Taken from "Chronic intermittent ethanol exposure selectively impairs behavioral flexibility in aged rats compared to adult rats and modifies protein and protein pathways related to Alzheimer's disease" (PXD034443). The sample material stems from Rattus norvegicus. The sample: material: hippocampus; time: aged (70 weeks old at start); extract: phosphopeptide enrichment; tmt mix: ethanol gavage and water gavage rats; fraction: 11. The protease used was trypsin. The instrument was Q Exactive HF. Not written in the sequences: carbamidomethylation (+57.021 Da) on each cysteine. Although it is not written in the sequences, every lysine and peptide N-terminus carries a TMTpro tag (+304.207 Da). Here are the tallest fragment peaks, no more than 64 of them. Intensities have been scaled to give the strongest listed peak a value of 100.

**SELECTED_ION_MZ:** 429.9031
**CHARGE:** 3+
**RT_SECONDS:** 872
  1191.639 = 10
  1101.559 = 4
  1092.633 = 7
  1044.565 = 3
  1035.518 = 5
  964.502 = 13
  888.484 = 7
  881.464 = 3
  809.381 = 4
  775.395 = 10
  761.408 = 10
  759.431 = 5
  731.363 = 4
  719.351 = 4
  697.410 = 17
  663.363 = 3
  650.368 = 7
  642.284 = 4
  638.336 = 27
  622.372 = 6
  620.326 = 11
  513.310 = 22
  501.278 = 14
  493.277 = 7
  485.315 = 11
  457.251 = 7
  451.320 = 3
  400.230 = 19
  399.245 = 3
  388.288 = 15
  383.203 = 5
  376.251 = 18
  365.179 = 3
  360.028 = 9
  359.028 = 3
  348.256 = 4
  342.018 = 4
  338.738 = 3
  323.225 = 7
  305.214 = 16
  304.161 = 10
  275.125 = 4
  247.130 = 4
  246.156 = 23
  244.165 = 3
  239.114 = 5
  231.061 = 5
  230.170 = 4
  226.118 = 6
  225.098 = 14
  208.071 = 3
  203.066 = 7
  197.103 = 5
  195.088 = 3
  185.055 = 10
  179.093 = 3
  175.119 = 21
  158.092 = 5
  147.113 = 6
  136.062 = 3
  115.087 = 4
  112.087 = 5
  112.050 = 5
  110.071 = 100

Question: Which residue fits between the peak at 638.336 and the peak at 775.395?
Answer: gap=137.059; residue=histidine (H); residue mass=137.059

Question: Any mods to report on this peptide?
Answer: No, nothing to report.

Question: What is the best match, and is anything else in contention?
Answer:
* AHHHTPQR	99%

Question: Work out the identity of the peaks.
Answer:
175.119  y1
400.230  y3
501.278  y4
638.336  y5
775.395  y6
376.251  b1
513.310  b2
650.368  b3
158.092  y1-NH3
383.203  y3-NH3
620.326  y5-H2O
348.256  a1
485.315  a2
622.372  a3
226.118  internal PQ
239.114  internal HT
247.130  internal HH-CO
275.125  internal HH
110.071  H immonium
112.087  R-NH3 immonium
305.214  tag ion

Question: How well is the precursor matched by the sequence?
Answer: m/z calculated: 429.9045. Resulting error: -3.3 ppm.